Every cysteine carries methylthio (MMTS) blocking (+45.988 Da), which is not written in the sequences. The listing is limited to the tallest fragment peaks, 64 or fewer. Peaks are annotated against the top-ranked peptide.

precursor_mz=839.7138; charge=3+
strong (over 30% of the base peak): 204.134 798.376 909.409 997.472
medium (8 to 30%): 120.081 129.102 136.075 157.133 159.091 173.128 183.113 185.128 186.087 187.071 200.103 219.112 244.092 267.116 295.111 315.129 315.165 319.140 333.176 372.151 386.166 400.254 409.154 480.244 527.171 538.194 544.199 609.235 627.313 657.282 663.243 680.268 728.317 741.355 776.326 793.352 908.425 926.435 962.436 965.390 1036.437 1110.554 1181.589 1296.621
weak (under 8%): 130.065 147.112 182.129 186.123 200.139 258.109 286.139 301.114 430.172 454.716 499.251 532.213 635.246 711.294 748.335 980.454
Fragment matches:
  147.112 y1 +K
  204.134 y2 +G
  333.176 y3 +E
  480.244 y4 +F
  627.313 y5 +F
  741.355 y6 +N
  798.376 y7 +G
  926.435 y8 +Q
  997.472 y9 +A
  1110.554 y10 +I
  1181.589 y11 +A
  1296.621 y12 +D
  295.111 b2 +YM
  409.154 b3 +N
  538.194 b4 +E
  609.235 b5 +A
  680.268 b6 +A
  793.352 b7 +L
  1036.437 b10 +GDA
  129.102 y1-H2O
  186.123 y2-H2O
  315.165 y3-H2O
  908.425 y8-H2O
  909.409 y8-NH3
  454.716 y8-H2O++
  980.454 y9-NH3
  663.243 b6-NH3
  776.326 b7-NH3
  267.116 a2
  157.133 int(AL-CO)
  185.128 int(AL)
  186.087 int(AN)
  187.071 int(DA)
  200.103 int(AQ)
  244.092 int(NE)
  258.109 int(ADA)
  286.139 int(LGD)
  301.114 int(DAN)
  315.129 int(NEA)
  319.140 int(GNF)
  372.151 int(DANA)
  386.166 int(NEAA)
  120.081 immonium F
  136.075 immonium Y
Interpretation: YMNEAALGDANADAIAQGNFFEGK (very strong)
Modified residues: none; Formula: C109H161N29O38S; Theoretical neutral mass: 2516.1278 Da; Precursor mass error: -3.3 ppm; Intensity explained: 79%; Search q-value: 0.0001; Taxon: Marchantia polymorpha; Measured neutral mass: 2516.120 Da; Stretches of unproven order: Y1-M2, G8-A10, N11-A12

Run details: The biological material was derived from Marchantia polymorpha. The proteins had been digested by trypsin. Acquisition details: instrument Orbitrap Exploris 480, fragmentation HCD.